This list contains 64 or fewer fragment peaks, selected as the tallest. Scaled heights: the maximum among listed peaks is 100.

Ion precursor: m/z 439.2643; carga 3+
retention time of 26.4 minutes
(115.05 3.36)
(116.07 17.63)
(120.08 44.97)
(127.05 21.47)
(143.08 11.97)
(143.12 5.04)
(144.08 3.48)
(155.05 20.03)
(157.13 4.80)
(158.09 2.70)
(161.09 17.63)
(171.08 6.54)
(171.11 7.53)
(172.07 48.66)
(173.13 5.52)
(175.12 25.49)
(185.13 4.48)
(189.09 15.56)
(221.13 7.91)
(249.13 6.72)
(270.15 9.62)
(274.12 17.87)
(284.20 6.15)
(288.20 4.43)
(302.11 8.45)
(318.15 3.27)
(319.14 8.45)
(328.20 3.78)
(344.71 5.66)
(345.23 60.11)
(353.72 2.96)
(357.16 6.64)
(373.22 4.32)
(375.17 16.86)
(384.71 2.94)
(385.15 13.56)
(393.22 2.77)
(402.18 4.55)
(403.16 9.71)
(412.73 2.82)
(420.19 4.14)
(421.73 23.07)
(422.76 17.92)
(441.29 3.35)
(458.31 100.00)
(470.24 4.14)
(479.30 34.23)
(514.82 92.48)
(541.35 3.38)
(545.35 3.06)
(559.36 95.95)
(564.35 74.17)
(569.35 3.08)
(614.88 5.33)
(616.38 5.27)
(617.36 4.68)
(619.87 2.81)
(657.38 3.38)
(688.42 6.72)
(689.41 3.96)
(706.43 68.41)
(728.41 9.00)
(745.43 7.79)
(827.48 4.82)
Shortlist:
- STVALVAETLRR [very high]
PTMs: none; Calculated monoisotopic mass: 1314.7619 Da; Intensity explained: 32%; Backbone bonds with an ion: 8 of 11; Precursor neutral mass: 1314.771 Da
Peaks accounted for: y1 = 175.12, y4 = 545.35, y6 = 745.43, y6^2 = 373.22, y7^2 = 422.76, y8^2 = 479.30, y9^2 = 514.82, y10^2 = 564.35, y11^2 = 614.88, b2 = 189.09, y1-NH3 = 158.09, y5-NH3 = 657.38, y6-NH3 = 728.41, y7-NH3 = 827.48, b2-H2O = 171.08, b3-H2O = 270.15, a2 = 161.09, int(VAL) = 284.20
Apparently also in the isolation window: GNFTLGIR [z=2] - b2 = 172.07, y2 = 288.20, b3 = 319.14, y3 = 345.23, b4 = 420.19, y4 = 458.31, y5 = 559.36, y6 = 706.43

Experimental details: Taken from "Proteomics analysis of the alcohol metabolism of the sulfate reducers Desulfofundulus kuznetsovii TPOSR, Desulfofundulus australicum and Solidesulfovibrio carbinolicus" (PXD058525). Conditions of this sample: material: cells; genotype: wild type; treatment: electron donor: methanol; dose: 20 mM; medium: sulfate basal medium with cobalt and vitamin B12; time: mid-exponential phase. Proteolytic enzyme: trypsin. Instrument: Orbitrap Exploris 480; fragmentation: HCD.